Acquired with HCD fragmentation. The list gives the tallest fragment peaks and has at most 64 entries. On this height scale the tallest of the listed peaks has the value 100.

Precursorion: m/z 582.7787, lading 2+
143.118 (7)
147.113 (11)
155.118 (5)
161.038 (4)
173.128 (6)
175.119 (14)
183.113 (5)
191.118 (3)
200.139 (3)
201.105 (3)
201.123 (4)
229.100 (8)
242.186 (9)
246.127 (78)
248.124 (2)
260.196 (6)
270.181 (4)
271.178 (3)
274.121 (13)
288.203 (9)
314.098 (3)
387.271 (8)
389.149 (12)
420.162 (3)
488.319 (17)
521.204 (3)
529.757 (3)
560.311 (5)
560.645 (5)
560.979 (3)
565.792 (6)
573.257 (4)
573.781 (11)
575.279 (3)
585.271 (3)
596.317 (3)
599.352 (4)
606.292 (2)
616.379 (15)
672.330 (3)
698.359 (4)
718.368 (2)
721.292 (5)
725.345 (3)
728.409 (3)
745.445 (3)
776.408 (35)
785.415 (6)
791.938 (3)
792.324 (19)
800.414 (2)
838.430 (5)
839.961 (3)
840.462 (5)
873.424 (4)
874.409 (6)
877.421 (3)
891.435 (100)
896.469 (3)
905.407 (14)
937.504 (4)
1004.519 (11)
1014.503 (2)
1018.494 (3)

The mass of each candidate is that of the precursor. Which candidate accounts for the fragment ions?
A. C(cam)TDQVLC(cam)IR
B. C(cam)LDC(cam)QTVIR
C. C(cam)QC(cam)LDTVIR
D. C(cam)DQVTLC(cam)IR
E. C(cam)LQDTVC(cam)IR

B, i.e. C(cam)LDC(cam)QTVIR.

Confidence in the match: 99%
Annotated peaks:
- 173.128: int TV-CO
- 175.119: y1
- 183.113: int TV-H2O
- 201.123: int TV
- 246.127: a2
- 271.178: y2-NH3
- 274.121: b2
- 288.203: y2
- 387.271: y3
- 389.149: b3
- 488.319: y4
- 599.352: y5-NH3
- 616.379: y5
- 776.408: y6
- 873.424: y7-H2O
- 874.409: y7-NH3
- 891.435: y7
- 1004.519: y8